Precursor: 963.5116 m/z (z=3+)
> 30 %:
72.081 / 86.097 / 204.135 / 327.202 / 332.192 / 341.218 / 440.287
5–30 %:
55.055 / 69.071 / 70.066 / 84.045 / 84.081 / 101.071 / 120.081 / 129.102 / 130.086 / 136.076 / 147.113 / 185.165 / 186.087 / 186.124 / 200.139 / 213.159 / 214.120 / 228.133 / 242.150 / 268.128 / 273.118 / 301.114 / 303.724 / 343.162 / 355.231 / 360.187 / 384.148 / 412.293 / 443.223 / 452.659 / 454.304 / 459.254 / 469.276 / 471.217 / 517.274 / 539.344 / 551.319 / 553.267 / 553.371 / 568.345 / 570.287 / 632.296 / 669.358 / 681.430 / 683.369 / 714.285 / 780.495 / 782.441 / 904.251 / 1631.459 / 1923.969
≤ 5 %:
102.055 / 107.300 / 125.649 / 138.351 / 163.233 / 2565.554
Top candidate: VINLLQVPTSGQVIVNGETFFDGQGAGK
Reliability: good, 90%
Modified residues: none
Elemental formula: C129H206N34O41
Calculated monoisotopic mass: 2887.5080 Da
Share of listed intensity explained: 82%
Bonds covered: 11 of 27
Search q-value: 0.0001
Residues whose order the peaks leave open: V1-I2, P8-F21, G23-Q24, G25-A26
Annotation: 147.113 = y1; 204.135 = y2; 332.192 = y4; 517.274 = y6; 632.296 = y7; 213.159 = b2; 327.202 = b3; 440.287 = b4; 553.371 = b5; 681.430 = b6; 780.495 = b7; 129.102 = y1-H2O; 130.086 = y1-NH3; 186.124 = y2-H2O; 443.223 = y5-NH3; 185.165 = a2; 412.293 = a4; 186.087 = int. GQ; 200.139 = int. IN-CO; 214.120 = int. VN; 228.133 = int. IN; 242.150 = int. LQ; 273.118 = int. SGQ; 301.114 = int. NGE; 341.218 = int. INL; 343.162 = int. PTSG; 355.231 = int. LLQ; 454.304 = int. INLL; 469.276 = int. NLLQ; 471.217 = int. PTSGQ; 570.287 = int. PTSGQV; 70.066 = immonium P; 72.081 = immonium V; 84.045 = immonium E-H2O; 84.081 = immonium K-NH3; 86.097 = immonium L/I; 101.071 = immonium Q; 102.055 = immonium E; 120.081 = immonium F

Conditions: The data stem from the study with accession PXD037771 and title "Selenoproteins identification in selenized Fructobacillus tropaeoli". The sample is from Fructobacillus tropaeoli. Sample conditions: strain: CRL 2034; material: cell-free extract; medium: MRSf; time: 24 h growth; extract: size-exclusion chromatography selenium peak fraction, trypsin digest. The enzyme used for digestion was trypsin. Recorded with HCD fragmentation (instrument: Q Exactive HF).